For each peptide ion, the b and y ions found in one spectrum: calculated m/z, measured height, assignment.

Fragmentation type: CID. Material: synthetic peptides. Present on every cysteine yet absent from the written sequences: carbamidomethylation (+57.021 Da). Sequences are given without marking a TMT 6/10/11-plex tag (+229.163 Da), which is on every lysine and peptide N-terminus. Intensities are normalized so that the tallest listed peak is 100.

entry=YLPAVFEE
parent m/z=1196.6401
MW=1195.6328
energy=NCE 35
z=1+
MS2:
	Mz=393.234, intensity=25, annotation=b(1)+
	Mz=424.171, intensity=1, annotation=y(3)+
	Mz=506.318, intensity=89, annotation=b(2)+
	Mz=523.240, intensity=1, annotation=y(4)+
	Mz=603.370, intensity=6, annotation=b(3)+
	Mz=674.407, intensity=54, annotation=b(4)+
	Mz=691.330, intensity=27, annotation=y(6)+
	Mz=773.476, intensity=100, annotation=b(5)+
	Mz=804.414, intensity=19, annotation=y(7)+
	Mz=920.544, intensity=59, annotation=b(6)+
	Mz=1049.587, intensity=78, annotation=b(7)+

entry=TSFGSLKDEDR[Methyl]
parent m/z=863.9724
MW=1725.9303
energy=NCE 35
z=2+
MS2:
	Mz=304.162, intensity=16, annotation=y(2)+
	Mz=331.218, intensity=5, annotation=b(1)+
	Mz=418.250, intensity=6, annotation=b(2)+
	Mz=433.204, intensity=38, annotation=y(3)+
	Mz=548.231, intensity=5, annotation=y(4)+
	Mz=553.306, intensity=1, annotation=y(7)++
	Mz=565.318, intensity=6, annotation=b(3)+
	Mz=581.817, intensity=2, annotation=y(8)++
	Mz=590.361, intensity=1, annotation=b(7)++
	Mz=622.340, intensity=4, annotation=b(4)+
	Mz=647.874, intensity=29, annotation=b(8)++
	Mz=655.351, intensity=2, annotation=y(9)++
	Mz=698.867, intensity=5, annotation=y(10)++
	Mz=709.372, intensity=5, annotation=b(5)+
	Mz=712.395, intensity=7, annotation=b(9)++
	Mz=769.909, intensity=100, annotation=b(10)++
	Mz=822.456, intensity=5, annotation=b(6)+
	Mz=905.489, intensity=5, annotation=y(5)+
	Mz=1018.573, intensity=4, annotation=y(6)+
	Mz=1105.605, intensity=5, annotation=y(7)+
	Mz=1162.627, intensity=12, annotation=y(8)+
	Mz=1179.714, intensity=7, annotation=b(7)+
	Mz=1294.741, intensity=64, annotation=b(8)+
	Mz=1309.695, intensity=5, annotation=y(9)+
	Mz=1396.727, intensity=10, annotation=y(10)+
	Mz=1423.783, intensity=17, annotation=b(9)+
	Mz=1538.810, intensity=63, annotation=b(10)+

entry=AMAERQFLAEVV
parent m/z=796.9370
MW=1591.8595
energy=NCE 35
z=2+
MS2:
	Mz=301.207, intensity=2, annotation=b(1)+
	Mz=432.248, intensity=2, annotation=b(2)+
	Mz=458.747, intensity=1, annotation=b(6)++
	Mz=503.285, intensity=1, annotation=b(3)+
	Mz=532.281, intensity=4, annotation=b(7)++
	Mz=545.798, intensity=2, annotation=y(9)++
	Mz=581.317, intensity=2, annotation=y(10)++
	Mz=588.823, intensity=9, annotation=b(8)++
	Mz=624.342, intensity=15, annotation=b(9)++
	Mz=632.328, intensity=5, annotation=b(4)+
	Mz=688.863, intensity=100, annotation=b(10)++
	Mz=738.398, intensity=62, annotation=b(11)++
	Mz=916.487, intensity=1, annotation=b(6)+
	Mz=961.547, intensity=3, annotation=y(8)+
	Mz=1063.556, intensity=2, annotation=b(7)+
	Mz=1161.626, intensity=1, annotation=y(10)+
	Mz=1176.640, intensity=2, annotation=b(8)+
	Mz=1247.677, intensity=3, annotation=b(9)+
	Mz=1292.667, intensity=2, annotation=y(11)+
	Mz=1376.719, intensity=3, annotation=b(10)+

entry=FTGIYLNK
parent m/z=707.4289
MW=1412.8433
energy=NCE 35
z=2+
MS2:
	Mz=376.276, intensity=84, annotation=y(1)+
	Mz=377.239, intensity=72, annotation=b(1)+
	Mz=478.286, intensity=28, annotation=b(2)+
	Mz=490.319, intensity=72, annotation=y(2)+
	Mz=519.313, intensity=4, annotation=y(7)++
	Mz=535.308, intensity=44, annotation=b(3)+
	Mz=603.403, intensity=68, annotation=y(3)+
	Mz=648.392, intensity=84, annotation=b(4)+
	Mz=766.466, intensity=100, annotation=y(4)+
	Mz=811.455, intensity=68, annotation=b(5)+
	Mz=879.550, intensity=24, annotation=y(5)+
	Mz=924.539, intensity=40, annotation=b(6)+
	Mz=936.572, intensity=64, annotation=y(6)+
	Mz=1037.619, intensity=80, annotation=y(7)+
	Mz=1038.582, intensity=84, annotation=b(7)+

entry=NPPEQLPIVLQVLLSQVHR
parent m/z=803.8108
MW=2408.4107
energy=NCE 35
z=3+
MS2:
	Mz=312.178, intensity=9, annotation=y(2)+
	Mz=313.672, intensity=2, annotation=y(5)++
	Mz=344.213, intensity=17, annotation=b(1)+
	Mz=411.246, intensity=11, annotation=y(3)+
	Mz=426.756, intensity=2, annotation=y(7)++
	Mz=441.266, intensity=3, annotation=b(2)+
	Mz=476.290, intensity=3, annotation=y(8)++
	Mz=539.305, intensity=26, annotation=y(4)+
	Mz=540.320, intensity=9, annotation=y(9)++
	Mz=596.862, intensity=9, annotation=y(10)++
	Mz=626.337, intensity=80, annotation=y(5)+
	Mz=646.396, intensity=5, annotation=y(11)++
	Mz=667.361, intensity=11, annotation=b(4)+
	Mz=702.938, intensity=9, annotation=y(12)++
	Mz=739.421, intensity=78, annotation=y(6)+
	Mz=751.464, intensity=29, annotation=y(13)++
	Mz=795.420, intensity=22, annotation=b(5)+
	Mz=852.505, intensity=74, annotation=y(7)+
	Mz=872.036, intensity=6, annotation=y(15)++
	Mz=908.504, intensity=100, annotation=b(6)+
	Mz=936.557, intensity=6, annotation=y(16)++
	Mz=951.573, intensity=42, annotation=y(8)+
	Mz=985.083, intensity=3, annotation=y(17)++
	Mz=1005.557, intensity=2, annotation=b(7)+
	Mz=1033.610, intensity=43, annotation=y(18)++
	Mz=1079.632, intensity=28, annotation=y(9)+
	Mz=1118.157, intensity=29, annotation=b(18)++
	Mz=1118.641, intensity=63, annotation=b(8)+
	Mz=1192.716, intensity=18, annotation=y(10)+
	Mz=1217.709, intensity=22, annotation=b(9)+
	Mz=1291.784, intensity=5, annotation=y(11)+
	Mz=1330.793, intensity=12, annotation=b(10)+
	Mz=1458.852, intensity=3, annotation=b(11)+
	Mz=1501.921, intensity=6, annotation=y(13)+
	Mz=1557.920, intensity=3, annotation=b(12)+

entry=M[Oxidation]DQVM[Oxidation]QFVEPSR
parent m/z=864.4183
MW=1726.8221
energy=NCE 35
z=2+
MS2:
	Mz=359.204, intensity=100, annotation=y(3)+
	Mz=377.206, intensity=12, annotation=b(1)+
	Mz=488.246, intensity=27, annotation=y(4)+
	Mz=492.233, intensity=73, annotation=b(2)+
	Mz=587.315, intensity=12, annotation=y(5)+
	Mz=620.291, intensity=12, annotation=b(3)+
	Mz=719.360, intensity=21, annotation=b(4)+
	Mz=734.383, intensity=18, annotation=y(6)+
	Mz=994.453, intensity=12, annotation=b(6)+
	Mz=1009.477, intensity=21, annotation=y(8)+
	Mz=1108.546, intensity=9, annotation=y(9)+
	Mz=1141.522, intensity=12, annotation=b(7)+
	Mz=1236.604, intensity=100, annotation=y(10)+
	Mz=1240.590, intensity=24, annotation=b(8)+
	Mz=1351.631, intensity=21, annotation=y(11)+
	Mz=1369.633, intensity=70, annotation=b(9)+
	Mz=1553.718, intensity=6, annotation=b(11)+

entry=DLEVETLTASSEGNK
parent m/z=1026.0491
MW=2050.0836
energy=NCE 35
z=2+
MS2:
	Mz=345.197, intensity=30, annotation=b(1)+
	Mz=376.276, intensity=19, annotation=y(1)+
	Mz=458.281, intensity=21, annotation=b(2)+
	Mz=490.319, intensity=9, annotation=y(2)+
	Mz=547.340, intensity=58, annotation=y(3)+
	Mz=587.324, intensity=98, annotation=b(3)+
	Mz=676.383, intensity=18, annotation=y(4)+
	Mz=686.392, intensity=57, annotation=b(4)+
	Mz=732.891, intensity=1, annotation=y(12)++
	Mz=763.415, intensity=39, annotation=y(5)+
	Mz=797.412, intensity=4, annotation=y(13)++
	Mz=815.435, intensity=82, annotation=b(5)+
	Mz=850.447, intensity=100, annotation=y(6)+
	Mz=916.482, intensity=54, annotation=b(6)+
	Mz=921.484, intensity=64, annotation=y(7)+
	Mz=1029.567, intensity=14, annotation=b(7)+
	Mz=1130.614, intensity=31, annotation=b(8)+
	Mz=1135.616, intensity=43, annotation=y(9)+
	Mz=1201.651, intensity=11, annotation=b(9)+
	Mz=1236.663, intensity=70, annotation=y(10)+
	Mz=1288.683, intensity=20, annotation=b(10)+
	Mz=1365.706, intensity=56, annotation=y(11)+
	Mz=1375.715, intensity=1, annotation=b(11)+
	Mz=1464.774, intensity=42, annotation=y(12)+
	Mz=1504.758, intensity=13, annotation=b(12)+
	Mz=1561.779, intensity=4, annotation=b(13)+
	Mz=1593.817, intensity=19, annotation=y(13)+
	Mz=1675.822, intensity=4, annotation=b(14)+
	Mz=1706.901, intensity=13, annotation=y(14)+

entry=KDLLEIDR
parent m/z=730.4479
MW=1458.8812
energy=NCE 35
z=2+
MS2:
	Mz=290.146, intensity=1, annotation=y(2)+
	Mz=403.230, intensity=16, annotation=y(3)+
	Mz=464.815, intensity=6, annotation=b(4)++
	Mz=529.337, intensity=26, annotation=b(5)++
	Mz=532.273, intensity=3, annotation=y(4)+
	Mz=585.879, intensity=14, annotation=b(6)++
	Mz=587.428, intensity=15, annotation=b(1)+
	Mz=643.392, intensity=73, annotation=b(7)++
	Mz=645.357, intensity=5, annotation=y(5)+
	Mz=702.455, intensity=100, annotation=b(2)+
	Mz=758.441, intensity=79, annotation=y(6)+
	Mz=815.539, intensity=6, annotation=b(3)+
	Mz=873.468, intensity=10, annotation=y(7)+
	Mz=928.623, intensity=9, annotation=b(4)+
	Mz=1057.666, intensity=30, annotation=b(5)+
	Mz=1170.750, intensity=4, annotation=b(6)+
	Mz=1285.777, intensity=79, annotation=b(7)+

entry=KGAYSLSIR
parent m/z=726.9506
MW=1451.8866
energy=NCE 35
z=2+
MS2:
	Mz=288.203, intensity=4, annotation=y(2)+
	Mz=375.235, intensity=3, annotation=y(3)+
	Mz=439.779, intensity=11, annotation=b(4)++
	Mz=483.295, intensity=20, annotation=b(5)++
	Mz=488.319, intensity=7, annotation=y(4)+
	Mz=539.837, intensity=37, annotation=b(6)++
	Mz=575.351, intensity=13, annotation=y(5)+
	Mz=583.353, intensity=100, annotation=b(7)++
	Mz=587.428, intensity=37, annotation=b(1)+
	Mz=639.895, intensity=49, annotation=b(8)++
	Mz=644.450, intensity=11, annotation=b(2)+
	Mz=715.487, intensity=13, annotation=b(3)+
	Mz=738.414, intensity=9, annotation=y(6)+
	Mz=809.452, intensity=8, annotation=y(7)+
	Mz=866.473, intensity=74, annotation=y(8)+
	Mz=878.550, intensity=12, annotation=b(4)+
	Mz=965.582, intensity=13, annotation=b(5)+
	Mz=1078.666, intensity=16, annotation=b(6)+
	Mz=1165.698, intensity=33, annotation=b(7)+
	Mz=1278.782, intensity=40, annotation=b(8)+